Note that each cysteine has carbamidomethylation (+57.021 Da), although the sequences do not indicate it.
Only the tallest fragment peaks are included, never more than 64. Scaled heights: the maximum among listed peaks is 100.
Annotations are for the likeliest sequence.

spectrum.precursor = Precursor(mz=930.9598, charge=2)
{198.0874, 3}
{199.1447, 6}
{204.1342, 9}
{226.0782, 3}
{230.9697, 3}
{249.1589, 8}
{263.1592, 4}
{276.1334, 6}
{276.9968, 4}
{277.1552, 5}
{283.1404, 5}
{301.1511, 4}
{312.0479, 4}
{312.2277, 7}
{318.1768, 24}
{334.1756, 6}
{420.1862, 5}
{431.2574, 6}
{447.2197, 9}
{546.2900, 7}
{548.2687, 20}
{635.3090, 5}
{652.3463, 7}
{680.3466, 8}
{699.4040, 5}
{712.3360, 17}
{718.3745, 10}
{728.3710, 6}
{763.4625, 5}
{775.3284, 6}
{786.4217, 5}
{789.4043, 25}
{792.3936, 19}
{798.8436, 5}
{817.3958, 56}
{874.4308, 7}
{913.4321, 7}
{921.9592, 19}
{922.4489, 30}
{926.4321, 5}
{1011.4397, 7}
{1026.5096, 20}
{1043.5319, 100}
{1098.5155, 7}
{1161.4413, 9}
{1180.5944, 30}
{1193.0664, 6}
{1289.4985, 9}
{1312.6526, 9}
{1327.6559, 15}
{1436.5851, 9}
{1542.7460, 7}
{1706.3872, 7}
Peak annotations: 204.13 (y2 +GK), 318.18 (y3 +N), 447.22 (y4 +E), 548.27 (y5 +T), 718.37 (y7 +GL), 1043.53 (y10 +PEV), 1180.59 (y11 +H), 1327.66 (y12 +F), 728.37 (y13²⁺ +Q), 792.39 (y15²⁺ +GA), 277.16 (b2 +LY), 334.18 (b3 +G), 680.35 (b6 +AQF), 817.40 (b7 +H), 1312.65 (b12), 1542.75 (b14 +TE), 301.15 (y3-NH3), 1026.51 (y10-NH3), 249.16 (a2), 652.35 (a6), 789.40 (a7), 921.96 (precursor-NH3²⁺), 276.13 (internal QF), 420.19 (internal YGAQ)
Likeliest peptide: LYGAQFHPEVGLTENGK at M+1 [good, 90%]
Molecular formula: C84H126N22O26; Theoretical neutral mass: 1858.9214 Da; Cleavages seen: 11 of 16; Neutral mass: 1859.905 Da (M+1 peak); Residues whose order the peaks leave open: L1-Y2, P8-V10, G11-L12, G16-K17

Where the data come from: This one is from Homo sapiens. Conditions of this sample: material: cell lysate tryptic digest; method: 1D RP UHPLC-MS/MS, 600 min gradient. The digesting enzyme was trypsin. Fragmented using HCD.